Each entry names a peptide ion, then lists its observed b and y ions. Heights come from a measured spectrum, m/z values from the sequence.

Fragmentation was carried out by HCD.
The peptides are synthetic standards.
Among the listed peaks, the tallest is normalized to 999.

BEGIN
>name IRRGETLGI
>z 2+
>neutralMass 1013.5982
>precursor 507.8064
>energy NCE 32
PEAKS
pk 132.1019 30 (y1+); pk 189.1234 100 (y2+); pk 306.6824 60 (b5++); pk 357.2063 30 (b6++); pk 413.7483 30 (b7++); pk 426.2935 20 (b3+); pk 442.2591 50 (b8++); pk 451.2643 999 (y8++);
pk 745.4203 20 (y7+); pk 901.5214 10 (y8+)
END

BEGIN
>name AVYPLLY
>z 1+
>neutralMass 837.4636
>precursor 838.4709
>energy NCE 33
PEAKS
pk 171.1128 130 (b2+); pk 182.0812 50 (y1+); pk 295.1652 589 (y2+); pk 334.1761 150 (b3+); pk 431.2289 320 (b4+); pk 505.3021 999 (y4+); pk 544.3130 120 (b5+); pk 657.3970 60 (b6+);
pk 668.3654 260 (y5+)
END

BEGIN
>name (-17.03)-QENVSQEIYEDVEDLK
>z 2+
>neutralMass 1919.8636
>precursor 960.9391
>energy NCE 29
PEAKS
pk 147.1128 130 (y1+); pk 241.0819 140 (b2+); pk 260.1969 150 (y2+); pk 355.1248 949 (b3+); pk 375.2238 150 (y3+); pk 454.1932 679 (b4+); pk 504.2664 210 (y4+); pk 541.2253 260 (b5+);
pk 603.3348 160 (y5+); pk 669.2839 60 (b6+); pk 718.3618 270 (y6+); pk 798.3264 609 (b7+); pk 847.4044 290 (y7+); pk 911.4105 80 (b8+); pk 1010.4677 999 (y8+); pk 1074.4739 20 (b9+);
pk 1123.5518 460 (y9+); pk 1252.5944 480 (y10+); pk 1380.6530 170 (y11+); pk 1467.6849 679 (y12+)
END

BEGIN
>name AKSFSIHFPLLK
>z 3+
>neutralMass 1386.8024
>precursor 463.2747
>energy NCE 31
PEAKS
pk 147.1128 539 (y1+); pk 200.1394 270 (b2+); pk 235.6705 30 (y4++); pk 260.1969 340 (y2+); pk 287.1714 50 (b3+); pk 309.2047 10 (y5++); pk 373.2809 70 (y3+); pk 377.7342 400 (y6++);
pk 386.2110 220 (b7++); pk 459.7452 120 (b8++); pk 470.3337 919 (y4+); pk 477.7922 290 (y8++); pk 508.2716 70 (b9++); pk 521.2719 60 (b5+); pk 551.3264 220 (y9++); pk 564.8137 110 (b10++);
pk 594.8424 999 (y10++); pk 617.4021 549 (y5+); pk 621.3557 10 (b11++); pk 634.3559 110 (b6+); pk 658.8899 110 (y11++); pk 754.4610 400 (y6+); pk 771.4148 100 (b7+); pk 867.5451 70 (y7+);
pk 918.4832 60 (b8+); pk 954.5771 220 (y8+); pk 1101.6455 20 (y9+); pk 1128.6200 30 (b10+); pk 1188.6776 10 (y10+)
END